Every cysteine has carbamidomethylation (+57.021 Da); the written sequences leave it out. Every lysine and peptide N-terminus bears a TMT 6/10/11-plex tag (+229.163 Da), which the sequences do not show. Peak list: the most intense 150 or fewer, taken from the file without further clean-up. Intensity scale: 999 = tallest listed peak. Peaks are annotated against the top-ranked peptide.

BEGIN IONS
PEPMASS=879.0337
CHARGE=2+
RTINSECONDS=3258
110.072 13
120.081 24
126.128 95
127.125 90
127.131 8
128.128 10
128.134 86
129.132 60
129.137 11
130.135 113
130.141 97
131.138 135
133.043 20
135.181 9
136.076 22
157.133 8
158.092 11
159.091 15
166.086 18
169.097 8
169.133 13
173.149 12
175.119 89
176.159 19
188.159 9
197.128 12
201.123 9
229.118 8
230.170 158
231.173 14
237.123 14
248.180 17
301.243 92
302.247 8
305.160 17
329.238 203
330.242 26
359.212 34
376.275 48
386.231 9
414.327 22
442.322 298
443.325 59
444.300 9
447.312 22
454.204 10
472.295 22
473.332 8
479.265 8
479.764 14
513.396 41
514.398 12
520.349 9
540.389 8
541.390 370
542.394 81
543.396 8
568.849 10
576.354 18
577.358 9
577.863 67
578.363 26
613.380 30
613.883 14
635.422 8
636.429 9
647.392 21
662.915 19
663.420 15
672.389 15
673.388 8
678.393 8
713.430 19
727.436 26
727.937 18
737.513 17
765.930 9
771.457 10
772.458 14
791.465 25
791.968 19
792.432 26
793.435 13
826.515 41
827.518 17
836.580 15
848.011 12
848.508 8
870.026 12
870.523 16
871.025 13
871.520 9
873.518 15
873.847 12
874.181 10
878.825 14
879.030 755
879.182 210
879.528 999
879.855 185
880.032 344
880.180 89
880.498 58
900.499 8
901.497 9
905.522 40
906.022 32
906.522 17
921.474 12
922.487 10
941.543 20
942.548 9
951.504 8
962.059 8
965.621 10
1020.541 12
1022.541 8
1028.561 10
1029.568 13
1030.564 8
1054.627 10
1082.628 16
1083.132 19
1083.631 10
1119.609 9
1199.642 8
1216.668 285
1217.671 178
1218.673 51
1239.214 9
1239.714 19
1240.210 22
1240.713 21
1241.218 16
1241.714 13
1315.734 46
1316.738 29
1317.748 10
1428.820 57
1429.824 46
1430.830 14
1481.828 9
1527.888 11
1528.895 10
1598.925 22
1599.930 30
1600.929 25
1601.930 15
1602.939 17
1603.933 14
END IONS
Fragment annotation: precursor++ iso1 (879.528) | precursor++ (879.030) | b3 (541.390) | precursor++ iso2 (880.032) | b2 (442.322) | y11 (1216.668) | b1 (329.238) | y11 iso1 (1217.671) | cleaved tag (230.170) | reporter (131.138) | reporter (130.135) | reporter (130.141) | reporter (126.128) | a1 (301.243) | reporter (127.125) | y1 (175.119) | reporter (128.134) | b3 iso1 (542.394) | reporter (129.132) | b2 iso1 (443.325) | y13 (1428.820) | y11 iso2 (1218.673) | y12 (1315.734) | y13 iso1 (1429.824) | a3 (513.396) | y12 iso1 (1316.738) | y7 (792.432) | b1 iso1 (330.242) | immonium F (120.081) | a2 (414.327) | b5 (737.513) | y2-NH3 (305.160) | precursor-NH3++ (870.523) | b6 (836.580) | y13 iso2 (1430.830) | cleaved tag iso1 (231.173) | internal VP-CO (169.133) | precursor-NH3++ iso1 (871.025) | y7 iso1 (793.435) | y8 (921.474) | a3 iso1 (514.398) | internal VP (197.128) | y9 (1020.541) | precursor-H2O++ (870.026) | reporter (129.137) | y1-NH3 (158.092) | reporter (128.128) | b7 (965.621) | y12 iso2 (1317.748) | internal SI (201.123) | precursor-NH3++ iso2 (871.520) | y10 (1119.609) | a1 iso1 (302.247) | y11-NH3 (1199.642) | internal VE (229.118) | y6 (678.393) | reporter (127.131) | b3 iso2 (543.396)
Peptide candidates: {"VLVPVVENGSIVFR": "99%"}
Elemental formula: C79[13C]4H138N19[15N]O21; Precursor error: +4.5 ppm; Intensity explained: 73%; Residues the ladder does not order: G9-F13

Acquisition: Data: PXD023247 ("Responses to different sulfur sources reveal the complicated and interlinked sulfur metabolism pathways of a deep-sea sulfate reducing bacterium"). The sample derives from Oceanidesulfovibrio marinus. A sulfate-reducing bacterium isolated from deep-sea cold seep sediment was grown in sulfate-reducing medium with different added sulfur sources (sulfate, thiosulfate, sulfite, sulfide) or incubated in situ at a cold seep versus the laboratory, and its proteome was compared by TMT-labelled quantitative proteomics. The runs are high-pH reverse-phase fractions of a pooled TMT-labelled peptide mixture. Sample details: run type: fraction series; strain: CS1; material: cells. Digested with trypsin. Mass spectrometer: Q Exactive Plus. Fragmentation method: HCD.